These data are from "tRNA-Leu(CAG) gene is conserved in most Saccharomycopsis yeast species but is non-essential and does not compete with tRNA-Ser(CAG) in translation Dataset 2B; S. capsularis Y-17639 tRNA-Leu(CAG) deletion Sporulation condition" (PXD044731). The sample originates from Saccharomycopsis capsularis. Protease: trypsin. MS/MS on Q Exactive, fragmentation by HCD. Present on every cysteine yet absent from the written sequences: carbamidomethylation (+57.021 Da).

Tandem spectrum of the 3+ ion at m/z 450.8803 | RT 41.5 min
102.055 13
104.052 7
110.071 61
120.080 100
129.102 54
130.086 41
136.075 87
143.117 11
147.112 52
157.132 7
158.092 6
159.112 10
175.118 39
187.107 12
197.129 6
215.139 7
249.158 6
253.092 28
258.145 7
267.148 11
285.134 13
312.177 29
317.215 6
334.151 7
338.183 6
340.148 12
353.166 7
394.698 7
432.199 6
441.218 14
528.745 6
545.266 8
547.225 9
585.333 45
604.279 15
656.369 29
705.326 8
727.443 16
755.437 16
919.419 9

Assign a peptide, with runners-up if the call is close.
FFHDVTYEHR
Confidence in the match: 99%
Other contenders: none found

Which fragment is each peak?
102.055 is Imm-E; 110.071 is Imm-H; 120.080 is Imm-F; 136.075 is Imm-Y; 158.092 is y_1-NH3; 175.118 is y_1; 253.092 is HD internal; 267.148 is a_2; 285.134 is FH internal; 312.177 is y_2; 353.166 is y_5²⁺; 432.199 is b_3; 441.218 is y_3; 528.745 is y_8²⁺; 547.225 is b_4; 604.279 is y_4; 705.326 is y_5; 919.419 is y_7

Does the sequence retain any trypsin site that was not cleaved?
It has none.

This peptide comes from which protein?
Rho family guanine nucleotide exchange factor (DASC09_039050, A0AAV5QNT5, Saccharomycopsis crataegensis), residues 410 to 419.

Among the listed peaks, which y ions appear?
y1, y2, y3, y4, y5, y7 and y8.

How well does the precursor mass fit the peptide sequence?
m/z calculated: 450.8790. Resulting error: +2.8 ppm.